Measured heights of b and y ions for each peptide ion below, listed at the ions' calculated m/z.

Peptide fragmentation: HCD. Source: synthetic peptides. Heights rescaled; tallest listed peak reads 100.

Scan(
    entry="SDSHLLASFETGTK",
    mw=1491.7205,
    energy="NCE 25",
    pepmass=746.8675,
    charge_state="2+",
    m_z=[147.113, 203.066, 248.160, 305.182, 406.230, 427.157, 535.272, 540.241, 602.322, 645.838, 653.325, 673.815, 682.341, 703.352, 724.362, 769.373, 811.394, 840.410, 953.494, 958.463, 1066.578, 1087.505, 1188.553, 1203.637, 1245.575, 1346.622],
    height=[7, 3, 4, 7, 19, 45, 6, 70, 35, 74, 45, 3, 8, 3, 28, 38, 5, 69, 100, 1, 52, 10, 3, 2, 3, 3],
    assignment=["y1", "b2", "y2", "y3", "y4", "b4", "y5", "b5", "y11²⁺", "y12²⁺", "b6", "b13²⁺", "y6", "y13²⁺", "b7", "y7", "b8", "y8", "y9", "b9", "y10", "b10", "b11", "y11", "b12", "b13"]
)

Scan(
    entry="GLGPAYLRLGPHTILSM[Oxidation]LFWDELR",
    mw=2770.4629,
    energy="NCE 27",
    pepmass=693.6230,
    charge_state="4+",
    m_z=[171.113, 175.119, 228.134, 288.203, 359.680, 417.246, 433.214, 532.273, 598.663, 616.849, 667.372, 718.352, 723.914, 747.406, 780.456, 823.972, 848.786, 865.420, 867.793, 897.490, 941.557, 954.032, 978.504, 1027.566, 1212.572],
    height=[6, 3, 3, 7, 5, 9, 6, 32, 1, 1, 4, 100, 6, 2, 11, 12, 3, 34, 12, 47, 2, 45, 11, 11, 2],
    assignment=["b2", "y1", "b3", "y2", "y5²⁺", "y3", "y6²⁺", "y4", "b17³⁺", "b12²⁺", "b13²⁺", "y5", "b14²⁺", "b20³⁺", "b15²⁺", "b16²⁺", "y21³⁺", "y6", "y22³⁺", "b17²⁺", "b9", "b18²⁺", "y7", "b19²⁺", "y9"]
)

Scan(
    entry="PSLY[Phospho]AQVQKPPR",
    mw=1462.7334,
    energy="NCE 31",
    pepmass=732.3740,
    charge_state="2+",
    m_z=[175.119, 185.092, 272.172, 298.176, 369.224, 462.275, 497.319, 541.206, 583.790, 612.243, 625.378, 640.332, 683.848, 724.446, 740.302, 839.370, 852.505, 923.542, 967.428, 1095.523, 1166.572, 1279.656, 1366.688],
    height=[10, 12, 6, 9, 100, 4, 26, 27, 11, 15, 32, 26, 37, 24, 17, 14, 21, 31, 10, 14, 22, 8, 8],
    assignment=["y1", "b2", "y2", "b3", "y3", "y8²⁺", "y4", "b4", "y9²⁺", "b5", "y5", "y10²⁺", "y11²⁺", "y6", "b6", "b7", "y7", "y8", "b8", "b9", "y9", "y10", "y11"]
)

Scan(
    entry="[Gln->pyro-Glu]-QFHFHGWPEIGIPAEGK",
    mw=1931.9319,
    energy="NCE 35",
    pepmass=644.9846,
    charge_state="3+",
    m_z=[147.113, 204.134, 251.137, 333.177, 340.651, 369.161, 396.167, 404.214, 462.201, 501.267, 505.779, 510.727, 543.235, 575.249, 614.351, 660.301, 671.372, 680.294, 737.315, 784.456, 913.499, 923.395, 1010.552, 1149.490, 1319.596],
    height=[5, 14, 6, 11, 5, 5, 20, 7, 15, 100, 8, 13, 11, 11, 5, 2, 24, 13, 29, 16, 5, 25, 6, 9, 4],
    assignment=["y1", "y2", "y5²⁺", "y3", "b5²⁺", "b6²⁺", "b3", "y4", "b7²⁺", "y5", "y10²⁺", "b8²⁺", "b4", "b9²⁺", "y6", "b11²⁺", "y7", "b5", "b6", "y8", "y9", "b7", "y10", "b9", "b11"]
)

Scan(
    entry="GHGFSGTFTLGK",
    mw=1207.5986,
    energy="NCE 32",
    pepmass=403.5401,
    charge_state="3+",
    m_z=[147.113, 195.088, 204.134, 209.637, 252.109, 283.171, 317.218, 399.178, 418.266, 486.210, 543.231, 565.334, 644.279, 666.382, 791.347],
    height=[21, 52, 100, 3, 24, 3, 50, 9, 66, 9, 27, 32, 12, 3, 2],
    assignment=["y1", "b2", "y2", "y4²⁺", "b3", "y5²⁺", "y3", "b4", "y4", "b5", "b6", "y5", "b7", "y6", "b8"]
)

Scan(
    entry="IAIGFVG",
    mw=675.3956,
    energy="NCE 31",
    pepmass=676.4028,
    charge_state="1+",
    m_z=[175.108, 185.128, 298.213, 322.176, 355.234, 379.198, 492.282, 502.302, 601.371],
    height=[33, 57, 21, 18, 41, 21, 69, 100, 76],
    assignment=["y2", "b2", "b3", "y3", "b4", "y4", "y5", "b5", "b6"]
)